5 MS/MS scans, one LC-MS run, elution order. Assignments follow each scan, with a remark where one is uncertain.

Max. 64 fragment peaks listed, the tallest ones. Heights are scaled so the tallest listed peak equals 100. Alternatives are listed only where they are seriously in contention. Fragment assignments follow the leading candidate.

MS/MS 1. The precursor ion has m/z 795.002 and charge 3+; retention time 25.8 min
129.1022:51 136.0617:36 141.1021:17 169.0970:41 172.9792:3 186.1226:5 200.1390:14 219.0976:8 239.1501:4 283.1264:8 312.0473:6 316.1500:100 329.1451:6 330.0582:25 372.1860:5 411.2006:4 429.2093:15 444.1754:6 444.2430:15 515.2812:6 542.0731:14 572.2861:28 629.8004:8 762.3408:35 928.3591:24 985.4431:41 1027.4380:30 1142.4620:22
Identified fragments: y2 +AE at 219.0976, y3 +P at 316.1500, y4 +K at 444.2430, y5 +A at 515.2812, y12++ at 572.2861, y13++ +D at 629.8004, b2 +KG at 186.1226, b5 +AGD at 429.2093, b2-NH3 at 169.0970, b3-H2O at 239.1501, b5-H2O at 411.2006, b10-H3PO4 at 928.3591, b11-H3PO4 at 1027.4380, b12-H3PO4 at 1142.4620, b21-H3PO4++ at 985.4431, precursor-H3PO4+++ at 762.3408, internal KA at 200.1390, internal GAEA at 329.1451, internal DGKA at 372.1860
Possible peptides: {"KGAGDGS[Phospho]DEEVDGKADGAEAKPAE": "90%"}
Calculated mass: 2381.9860 Da | Matched intensity: 71% | Precursor neutral mass: 2381.984 Da

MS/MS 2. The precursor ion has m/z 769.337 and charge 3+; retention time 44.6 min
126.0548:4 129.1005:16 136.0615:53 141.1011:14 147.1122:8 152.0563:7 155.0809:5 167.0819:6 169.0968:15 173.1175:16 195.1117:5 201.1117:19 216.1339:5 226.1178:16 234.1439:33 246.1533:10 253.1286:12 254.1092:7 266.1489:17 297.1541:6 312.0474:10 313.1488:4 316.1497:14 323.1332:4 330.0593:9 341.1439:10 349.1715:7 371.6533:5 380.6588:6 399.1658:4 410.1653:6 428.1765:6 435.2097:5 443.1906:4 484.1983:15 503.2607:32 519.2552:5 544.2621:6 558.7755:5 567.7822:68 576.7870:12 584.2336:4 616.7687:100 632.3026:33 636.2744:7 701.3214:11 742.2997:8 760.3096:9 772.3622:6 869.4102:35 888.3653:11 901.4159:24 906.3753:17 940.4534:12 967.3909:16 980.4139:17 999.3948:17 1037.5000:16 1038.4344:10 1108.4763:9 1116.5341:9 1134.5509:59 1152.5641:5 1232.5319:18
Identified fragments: y1 +K at 147.1122, y2 +S at 234.1439, y3 +D at 349.1715, y5 +PW at 632.3026, y8 +PAS[Phospho] at 967.3909, y8++ at 484.1983, y9 +A at 1038.4344, y11 +PP at 1232.5319, y11++ at 616.7687, b10 at 906.3753, y1-H2O at 129.1005, y2-H2O at 216.1339, y6-H3PO4 at 701.3214, y7-H3PO4 at 772.3622, y8-H3PO4 at 869.4102, y8-H3PO4++ at 435.2097, y9-H3PO4 at 940.4534, y10-H3PO4 at 1037.5000, y10-H3PO4++ at 519.2552, y11-H3PO4 at 1134.5509, y11-H3PO4++ at 567.7822, b4-H2O at 341.1439, b5-H2O at 428.1765, b9-H2O at 760.3096, b10-H2O at 888.3653, internal PA-CO at 141.1011, internal PA at 169.0968, internal PP at 195.1117, internal QP at 226.1178, internal PAP at 266.1489, internal QPA at 297.1541, internal PWD at 399.1658
Possible peptides: {"EAASSSSGTQPAPPAPAS[Phospho]PWDSK": "99%"}
Calculated mass: 2304.9900 Da | Matched intensity: 63% | Precursor neutral mass: 2304.989 Da

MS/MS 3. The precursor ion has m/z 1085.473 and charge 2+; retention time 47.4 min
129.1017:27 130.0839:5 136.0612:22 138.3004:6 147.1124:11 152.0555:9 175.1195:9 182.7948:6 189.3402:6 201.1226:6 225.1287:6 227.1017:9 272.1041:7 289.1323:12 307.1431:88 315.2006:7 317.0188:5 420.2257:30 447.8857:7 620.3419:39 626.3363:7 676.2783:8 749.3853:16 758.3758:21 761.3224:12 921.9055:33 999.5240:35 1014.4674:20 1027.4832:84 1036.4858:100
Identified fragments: y1 +K at 147.1124, y2 +C[Carbamidomethyl] at 307.1431, y3 +I at 420.2257, y5 +SL at 620.3419, y6 +E at 749.3853, y8 +HL at 999.5240, y1-H2O at 129.1017, y1-NH3 at 130.0839, y2-H2O at 289.1323, y16-H3PO4++ at 921.9055, precursor-H3PO4++ at 1036.4858, internal SL at 201.1226
Possible peptides: {"KTS[Phospho]DANETEDHLESLIC[Carbamidomethyl]K": "45%", "KTSDANET[Phospho]EDHLESLIC[Carbamidomethyl]K": "35%", "KT[Phospho]SDANETEDHLESLIC[Carbamidomethyl]K": "5%"}
The fragments leave the site open.
Precursor neutral mass: 2168.931 Da

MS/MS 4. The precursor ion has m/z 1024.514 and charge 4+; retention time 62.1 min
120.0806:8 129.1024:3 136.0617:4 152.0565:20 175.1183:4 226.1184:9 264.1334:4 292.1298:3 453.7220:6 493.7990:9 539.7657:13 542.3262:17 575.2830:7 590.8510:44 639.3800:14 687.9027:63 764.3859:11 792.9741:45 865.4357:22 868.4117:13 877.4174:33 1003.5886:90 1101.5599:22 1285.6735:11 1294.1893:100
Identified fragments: y1 +R at 175.1183, y9++ at 493.7990, y10++ +P at 542.3262, y11++ +P at 590.8510, y12++ +P at 639.3800, y13++ +P at 687.9027, y15++ +PL at 792.9741, y19++ at 1003.5886, b2 +QY at 292.1298, y25-H3PO4++ at 1294.1893, a2 at 264.1334, internal PQ at 226.1184, immonium F at 120.0806
Possible peptides: {"QYLEAFATATASGVPNGEDS[Phospho]PPQVPLPPPPPPPPRPVAR": "65%", "QYLEAFAT[Phospho]ATASGVPNGEDSPPQVPLPPPPPPPPRPVAR": "15%", "QYLEAFATAT[Phospho]ASGVPNGEDSPPQVPLPPPPPPPPRPVAR": "5%", "other": "15%"}
The fragments leave the site open.
Precursor neutral mass: 4094.027 Da

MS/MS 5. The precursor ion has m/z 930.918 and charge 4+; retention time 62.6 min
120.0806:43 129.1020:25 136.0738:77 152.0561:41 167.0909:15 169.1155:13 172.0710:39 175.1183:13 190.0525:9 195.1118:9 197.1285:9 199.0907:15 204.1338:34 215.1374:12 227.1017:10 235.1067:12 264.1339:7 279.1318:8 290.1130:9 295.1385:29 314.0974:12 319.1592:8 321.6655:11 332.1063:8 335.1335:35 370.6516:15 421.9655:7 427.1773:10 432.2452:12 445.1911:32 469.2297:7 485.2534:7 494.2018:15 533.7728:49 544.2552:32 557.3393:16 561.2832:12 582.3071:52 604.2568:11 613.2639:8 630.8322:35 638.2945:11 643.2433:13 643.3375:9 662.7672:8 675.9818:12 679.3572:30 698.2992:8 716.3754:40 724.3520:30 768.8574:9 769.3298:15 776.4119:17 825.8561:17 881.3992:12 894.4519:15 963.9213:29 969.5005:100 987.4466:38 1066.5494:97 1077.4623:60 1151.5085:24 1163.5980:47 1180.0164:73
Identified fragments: y1 +R at 175.1183, y5 at 557.3393, y9 at 969.5005, y9++ at 485.2534, y10 +P at 1066.5494, y10++ at 533.7728, y11 +P at 1163.5980, y11++ at 582.3071, y12++ +P at 630.8322, y13++ +P at 679.3572, y15++ +PP at 776.4119, b2 +TL at 215.1374, b2-H2O at 197.1285, internal PPSS[Phospho]PP at 643.2433, immonium F at 120.0806
Possible peptides: {"TLGSQS[Phospho]FNTSDSAMLTPPSS[Phospho]PPPPPPPGEEPATLR": "10%", "TLGSQSFNTSDSAMLT[Phospho]PPSS[Phospho]PPPPPPPGEEPATLR": "10%", "TLGSQS[Phospho]FNTSDSAMLT[Phospho]PPSSPPPPPPPGEEPATLR": "5%", "TLGS[Phospho]QSFNTSDSAMLTPPSS[Phospho]PPPPPPPGEEPATLR": "5%", "other": "70%"}
The fragments leave the site open.
Precursor neutral mass: 3719.643 Da

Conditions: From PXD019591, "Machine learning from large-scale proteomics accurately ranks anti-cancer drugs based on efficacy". Sample species: Homo sapiens. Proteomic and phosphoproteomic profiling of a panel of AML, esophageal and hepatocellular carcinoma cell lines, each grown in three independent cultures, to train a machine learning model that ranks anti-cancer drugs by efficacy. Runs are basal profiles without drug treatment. The sample: material: cancer cell line. Digestion: trypsin. MS instrument: Q Exactive Plus.